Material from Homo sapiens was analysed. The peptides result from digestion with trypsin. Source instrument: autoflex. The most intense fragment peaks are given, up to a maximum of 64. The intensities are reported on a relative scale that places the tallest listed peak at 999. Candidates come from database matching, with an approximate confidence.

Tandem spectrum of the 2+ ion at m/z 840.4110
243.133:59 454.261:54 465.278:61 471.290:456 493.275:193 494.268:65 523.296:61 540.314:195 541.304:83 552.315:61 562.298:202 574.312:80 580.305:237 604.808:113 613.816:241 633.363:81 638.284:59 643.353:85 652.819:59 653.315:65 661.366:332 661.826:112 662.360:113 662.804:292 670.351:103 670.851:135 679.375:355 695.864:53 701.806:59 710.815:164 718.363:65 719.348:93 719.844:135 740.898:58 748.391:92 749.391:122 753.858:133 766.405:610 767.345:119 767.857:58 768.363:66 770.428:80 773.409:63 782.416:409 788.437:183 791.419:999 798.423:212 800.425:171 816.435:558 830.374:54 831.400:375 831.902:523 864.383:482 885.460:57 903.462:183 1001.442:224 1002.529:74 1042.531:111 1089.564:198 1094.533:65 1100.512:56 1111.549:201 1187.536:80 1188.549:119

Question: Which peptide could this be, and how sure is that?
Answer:
1) ELLHSVHPES[Phospho]PNLK [confident]

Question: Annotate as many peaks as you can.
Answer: 243.133 -> b(2); 454.261 -> y(4)-NH3; 465.278 -> a(4); 471.290 -> y(4); 493.275 -> b(4); 540.314 -> y(5)-H3PO4; 552.315 -> a(5); 562.298 -> b(5)-H2O; 580.305 -> b(5); 604.808 -> b(11)-H3PO4²⁺; 613.816 -> y(11)-H3PO4²⁺; 638.284 -> y(5); 661.366 -> b(6)-H2O; 661.826 -> b(12)-H3PO4²⁺; 662.804 -> y(11)²⁺; 670.351 -> y(12)-H3PO4²⁺; 670.851 -> y(12)-H3PO4²⁺ 13C; 679.375 -> b(6); 701.806 -> b(12)-H2O²⁺; 710.815 -> b(12)²⁺; 718.363 -> b(13)-H3PO4²⁺; 719.348 -> y(12)²⁺; 719.844 -> y(12)²⁺ 13C; 766.405 -> y(7)-H3PO4; 788.437 -> a(7); 791.419 -> prec-H3PO4²⁺; 798.423 -> b(7)-H2O; 816.435 -> b(7); 831.400 -> prec-H2O²⁺; 831.902 -> prec-NH3²⁺; 864.383 -> y(7); 903.462 -> y(8)-H3PO4; 1001.442 -> y(8); 1002.529 -> y(9)-H3PO4; 1042.531 -> b(9); 1089.564 -> y(10)-H3PO4; 1100.512 -> y(9); 1111.549 -> b(10)-H3PO4; 1187.536 -> y(10)